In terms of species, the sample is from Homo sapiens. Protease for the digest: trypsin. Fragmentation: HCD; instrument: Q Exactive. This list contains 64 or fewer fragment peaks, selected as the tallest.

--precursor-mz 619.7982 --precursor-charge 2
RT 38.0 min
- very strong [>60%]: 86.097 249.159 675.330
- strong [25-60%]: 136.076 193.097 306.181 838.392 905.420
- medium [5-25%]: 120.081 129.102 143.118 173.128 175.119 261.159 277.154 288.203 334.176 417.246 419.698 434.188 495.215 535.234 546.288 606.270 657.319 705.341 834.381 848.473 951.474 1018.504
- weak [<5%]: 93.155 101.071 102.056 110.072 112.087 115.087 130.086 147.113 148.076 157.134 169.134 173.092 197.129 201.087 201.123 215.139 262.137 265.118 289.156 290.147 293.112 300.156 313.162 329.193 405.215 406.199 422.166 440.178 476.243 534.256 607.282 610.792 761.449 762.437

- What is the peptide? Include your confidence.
  [Carbamidomethyl]-YLAEVATGDDK
ID confidence: fairly confident, 90%
Other possibilities: -

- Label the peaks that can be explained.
  imm(L/I) = 86.097, imm(E) = 102.056, y1-H2O = 129.102, y1-NH3 = 130.086, imm(Y) = 136.076, y1 = 147.113, internal AT = 173.092, a1 = 193.097, internal AE = 201.087, y2 = 262.137, internal AEV = 300.156, a2 = 306.181, b2 = 334.176, b3 = 405.215, y4 = 434.188, b4 = 534.256, y5 = 535.234, y6 = 606.270, parent-H2O^2 = 610.792, y7 = 705.341, y8 = 834.381, y9 = 905.420, y10 = 1018.504

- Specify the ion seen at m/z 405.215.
  Peak at m/z 405.215, assigned b3: the first 3 residues (YLA), charge 1+.

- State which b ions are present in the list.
  b2, b3 and b4.

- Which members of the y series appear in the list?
  y1, y2, y4, y5, y6, y7, y8, y9 and y10.